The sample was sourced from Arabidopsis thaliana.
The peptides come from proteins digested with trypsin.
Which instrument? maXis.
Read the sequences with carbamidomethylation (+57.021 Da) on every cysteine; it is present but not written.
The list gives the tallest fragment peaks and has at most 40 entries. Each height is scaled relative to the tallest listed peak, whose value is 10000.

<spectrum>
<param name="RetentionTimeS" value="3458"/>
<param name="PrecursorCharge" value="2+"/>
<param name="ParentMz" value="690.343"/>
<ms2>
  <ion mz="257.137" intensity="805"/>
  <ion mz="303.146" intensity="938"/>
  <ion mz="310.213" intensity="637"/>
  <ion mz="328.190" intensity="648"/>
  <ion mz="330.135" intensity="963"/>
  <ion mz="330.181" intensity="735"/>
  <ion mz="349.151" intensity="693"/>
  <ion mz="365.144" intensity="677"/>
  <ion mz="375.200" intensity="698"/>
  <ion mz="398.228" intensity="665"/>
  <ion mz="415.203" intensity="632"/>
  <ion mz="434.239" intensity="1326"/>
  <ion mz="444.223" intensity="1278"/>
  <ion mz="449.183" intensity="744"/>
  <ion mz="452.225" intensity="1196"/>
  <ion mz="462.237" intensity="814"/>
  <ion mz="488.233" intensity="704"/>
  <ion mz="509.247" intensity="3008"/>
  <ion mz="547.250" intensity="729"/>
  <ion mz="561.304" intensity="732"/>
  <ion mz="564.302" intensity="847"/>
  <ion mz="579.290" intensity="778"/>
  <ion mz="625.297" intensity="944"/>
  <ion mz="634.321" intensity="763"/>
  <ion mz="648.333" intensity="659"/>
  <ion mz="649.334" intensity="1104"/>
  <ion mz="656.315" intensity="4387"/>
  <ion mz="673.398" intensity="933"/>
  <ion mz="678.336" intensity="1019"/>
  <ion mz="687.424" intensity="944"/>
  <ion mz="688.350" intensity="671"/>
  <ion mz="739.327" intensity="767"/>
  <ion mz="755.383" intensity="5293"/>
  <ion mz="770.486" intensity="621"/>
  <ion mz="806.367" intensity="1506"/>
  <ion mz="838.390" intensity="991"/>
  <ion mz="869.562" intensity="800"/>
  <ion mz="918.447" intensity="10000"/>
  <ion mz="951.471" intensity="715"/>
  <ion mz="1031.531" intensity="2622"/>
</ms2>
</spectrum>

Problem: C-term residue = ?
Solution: The residue is arginine (R).

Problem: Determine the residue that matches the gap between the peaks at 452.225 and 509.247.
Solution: The separation is 57.022, consistent with glycine (G) at residue mass 57.021.

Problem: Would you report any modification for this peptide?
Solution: Modifications to report: none.

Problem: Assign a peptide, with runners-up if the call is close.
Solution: GGSFLYVFGGYGR
Probability: 0.99
Lower-ranked matches: none

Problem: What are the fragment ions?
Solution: b4 = 349.15, a5 = 434.24, b5-H2O = 444.22, y4 = 452.23, b5 = 462.24, y5 = 509.25, b6 = 625.30, y6 = 656.32, y7 = 755.38, y8 = 918.45, y9 = 1031.53

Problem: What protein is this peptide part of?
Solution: F25I16.5 protein (At1g18610, Q9FZ82), residues 35 to 47; number of other genes with the same peptide: 2.

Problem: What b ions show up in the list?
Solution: b4, b5 and b6.

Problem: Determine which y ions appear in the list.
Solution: y4, y5, y6, y7, y8 and y9.